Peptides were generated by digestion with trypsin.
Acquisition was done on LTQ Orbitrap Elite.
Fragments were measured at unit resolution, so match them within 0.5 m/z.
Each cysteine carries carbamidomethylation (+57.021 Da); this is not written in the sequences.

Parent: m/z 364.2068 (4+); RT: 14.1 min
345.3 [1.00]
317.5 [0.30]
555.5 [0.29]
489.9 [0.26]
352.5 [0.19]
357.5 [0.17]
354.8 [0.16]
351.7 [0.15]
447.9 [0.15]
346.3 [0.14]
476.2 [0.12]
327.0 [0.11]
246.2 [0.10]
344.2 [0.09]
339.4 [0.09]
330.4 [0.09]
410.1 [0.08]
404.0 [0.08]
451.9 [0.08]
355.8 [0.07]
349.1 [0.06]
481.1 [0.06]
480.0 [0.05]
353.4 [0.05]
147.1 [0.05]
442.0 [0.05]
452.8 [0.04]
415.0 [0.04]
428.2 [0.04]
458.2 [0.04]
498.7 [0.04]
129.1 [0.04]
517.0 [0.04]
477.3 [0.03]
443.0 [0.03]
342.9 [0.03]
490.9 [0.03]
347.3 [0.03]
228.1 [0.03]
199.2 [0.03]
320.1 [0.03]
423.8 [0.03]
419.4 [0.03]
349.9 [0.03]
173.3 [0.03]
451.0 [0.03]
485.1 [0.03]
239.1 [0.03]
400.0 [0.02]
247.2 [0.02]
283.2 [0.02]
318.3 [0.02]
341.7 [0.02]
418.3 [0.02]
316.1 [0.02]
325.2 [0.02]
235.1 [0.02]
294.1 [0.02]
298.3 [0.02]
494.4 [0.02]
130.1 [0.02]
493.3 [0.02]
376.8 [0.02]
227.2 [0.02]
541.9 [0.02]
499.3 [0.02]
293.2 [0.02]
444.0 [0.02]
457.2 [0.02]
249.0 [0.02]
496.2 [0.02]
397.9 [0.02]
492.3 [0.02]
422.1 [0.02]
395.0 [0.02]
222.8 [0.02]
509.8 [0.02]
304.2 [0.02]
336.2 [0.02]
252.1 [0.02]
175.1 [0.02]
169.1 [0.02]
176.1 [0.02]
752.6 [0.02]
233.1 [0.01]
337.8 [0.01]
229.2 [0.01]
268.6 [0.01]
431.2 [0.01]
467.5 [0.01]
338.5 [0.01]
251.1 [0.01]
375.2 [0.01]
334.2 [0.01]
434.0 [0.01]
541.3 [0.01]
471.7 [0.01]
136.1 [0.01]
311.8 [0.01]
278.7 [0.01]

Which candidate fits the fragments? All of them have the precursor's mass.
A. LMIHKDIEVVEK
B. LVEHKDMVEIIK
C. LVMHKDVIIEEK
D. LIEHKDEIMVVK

Candidate D, LIEHKDEIMVVK. Totals of matched b and y ions: 10 for A, 9 for B, 8 for C and 17 for D.

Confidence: 99%
Peak annotations: 147.1 (y1), 246.2 (y2), 345.3 (y3), 476.2 (y4), 410.1 (y10+++), 447.9 (y11+++), 489.9 (b8++), 327.0 (b8+++), 555.5 (b9++), 199.2 (a2), 477.3 (y4 isotope)